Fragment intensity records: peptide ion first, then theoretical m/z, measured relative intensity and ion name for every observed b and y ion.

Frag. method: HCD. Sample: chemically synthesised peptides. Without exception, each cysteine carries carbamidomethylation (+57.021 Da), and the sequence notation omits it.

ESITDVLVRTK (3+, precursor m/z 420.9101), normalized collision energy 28
466.282, 100% <y8++>;
616.414, 55% <y5>;
503.330, 36% <y4>;
415.758, 27% <y7++>;
715.482, 22% <y6>;
358.245, 20% <y6++>;
217.082, 19% <b2>;
522.824, 13% <y9++>;
830.509, 13% <y7>;
404.262, 10% <y3>;
308.711, 9% <y5++>;
931.557, 9% <y8>;
566.340, 5% <y10++>;
330.166, 3% <b3>;
248.160, 2% <y2>;
147.113, 2% <y1>;
252.169, 1% <y4++>;
546.241, 1% <b5>;
202.634, 1% <y3++>

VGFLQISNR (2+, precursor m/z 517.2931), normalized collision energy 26
617.337, 100% <y5>;
489.278, 68% <y4>;
730.421, 61% <y6>;
376.194, 53% <y3>;
304.166, 49% <b3>;
934.510, 48% <y8>;
439.248, 24% <y7++>;
877.489, 21% <y7>;
289.162, 15% <y2>;
545.308, 13% <b5>;
417.250, 13% <b4>;
157.097, 11% <b2>;
365.714, 9% <y6++>;
658.392, 7% <b6>;
175.119, 6% <y1>;
467.759, 4% <y8++>;
309.172, 3% <y5++>;
745.424, 3% <b7>

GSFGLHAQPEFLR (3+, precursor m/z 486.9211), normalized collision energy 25
657.851, 100% <y11++>;
584.317, 68% <y10++>;
661.367, 37% <y5>;
331.187, 21% <y5++>;
499.264, 17% <y8++>;
145.061, 15% <b2>;
435.271, 10% <y3>;
860.462, 9% <y7>;
555.806, 8% <y9++>;
798.389, 6% <b8>;
789.425, 5% <y6>;
564.314, 4% <y4>;
288.203, 2% <y2>;
175.119, 2% <y1>;
997.521, 1% <y8>;
292.129, 1% <b3>;
349.151, 1% <b4>;
599.294, 1% <b6>;
399.698, 1% <b8++>;
670.331, 1% <b7>;
448.225, 1% <b9++>;
701.367, 1% <y12++>;
462.235, 1% <b5>;
512.746, 1% <b10++>;
218.139, 1% <y3++>;
1024.485, 1% <b10>

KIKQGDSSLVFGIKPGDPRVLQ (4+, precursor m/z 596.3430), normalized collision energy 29
612.383, 100% <y5>;
663.880, 77% <y12++>;
713.414, 35% <y13++>;
881.484, 33% <y8>;
590.346, 28% <y11++>;
147.076, 26% <y1>;
479.272, 18% <b9++>;
441.246, 15% <y8++>;
528.806, 14% <b10++>;
957.536, 11% <b9>;
242.186, 10% <b2>;
505.293, 10% <y9++>;
590.996, 8% <b17+++>;
844.452, 7% <b8>;
769.956, 7% <y14++>;
1056.605, 5% <b10>;
422.730, 5% <b8++>;
670.388, 4% <b6>;
602.340, 4% <b11++>;
335.698, 4% <b6++>;
630.851, 4% <b12++>;
687.393, 4% <b13++>;
442.922, 4% <y12+++>;
260.160, 3% <y2>;
752.090, 3% <y21+++>;
813.472, 2% <y15++>;
885.991, 2% <b17++>;
784.431, 2% <y7>;
561.835, 2% <y10++>;
751.440, 2% <b14++>;
856.988, 2% <y16++>;
1009.579, 2% <y9>;
475.945, 2% <y13+++>;
370.281, 1% <b3>

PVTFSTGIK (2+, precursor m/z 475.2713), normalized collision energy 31
753.414, 100% <y7>;
197.128, 28% <b2>;
852.483, 28% <y8>;
652.366, 16% <y6>;
505.298, 15% <y5>;
147.113, 9% <y1>;
418.266, 8% <y4>;
317.218, 8% <y3>;
298.176, 7% <b3>;
260.197, 3% <y2>;
690.346, 1% <b7>;
445.245, 1% <b4>;
532.277, 1% <b5>;
377.211, 1% <y7++>;
803.430, 1% <b8>

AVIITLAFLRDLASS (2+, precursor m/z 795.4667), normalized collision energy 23
979.521, 100% <y9>;
682.450, 98% <b7>;
607.369, 96% <b11++>;
284.197, 90% <b3>;
648.331, 88% <y6>;
908.484, 82% <y8>;
193.082, 82% <y2>;
699.429, 82% <b13++>;
1213.730, 78% <b11>;
1326.814, 71% <b12>;
1193.652, 67% <y11>;
761.415, 61% <y7>;
663.911, 58% <b12++>;
1092.605, 56% <y10>;
1397.851, 51% <b13>;
742.945, 48% <b14++>;
498.329, 45% <b5>;
611.413, 39% <b6>;
397.281, 37% <b4>;
264.119, 35% <y3>;
829.518, 30% <b8>;
1098.703, 27% <b10>;
1306.737, 26% <y12>;
549.855, 23% <b10++>;
171.113, 20% <b2>;
1419.821, 12% <y13>;
492.230, 10% <y5>;
653.872, 9% <y12++>;
106.050, 5% <y1>

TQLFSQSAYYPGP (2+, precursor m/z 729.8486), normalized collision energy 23
270.145, 100% <y3>;
1189.552, 25% <b10>;
433.208, 16% <y4>;
1026.489, 14% <b9>;
116.071, 9% <y1>;
173.092, 8% <y2>;
230.114, 4% <b2>;
863.426, 4% <b8>;
343.198, 4% <b3>;
1343.627, 3% <b12>;
754.341, 3% <y7>;
705.357, 2% <b6>;
490.266, 2% <b4>;
969.431, 2% <y9>;
577.298, 1% <b5>;
667.309, 1% <y6>;
792.389, 1% <b7>;
596.271, 1% <y5>;
1116.500, 1% <y10>;
1229.584, 1% <y11>

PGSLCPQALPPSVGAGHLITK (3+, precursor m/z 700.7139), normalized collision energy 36
588.840, 100% <y12++>;
515.228, 83% <b5>;
1176.674, 80% <y12>;
811.377, 72% <b8>;
1079.621, 65% <y11>;
740.340, 57% <b7>;
796.468, 48% <y8>;
248.160, 40% <y2>;
924.461, 34% <b9>;
540.314, 30% <y11++>;
147.113, 29% <y1>;
982.568, 27% <y10>;
242.114, 14% <b3>;
668.409, 13% <y6>;
155.081, 12% <b2>;
474.329, 11% <y4>;
361.245, 9% <y3>;
895.536, 9% <y9>;
611.388, 9% <y5>;
355.198, 8% <b4>;
448.272, 8% <y9++>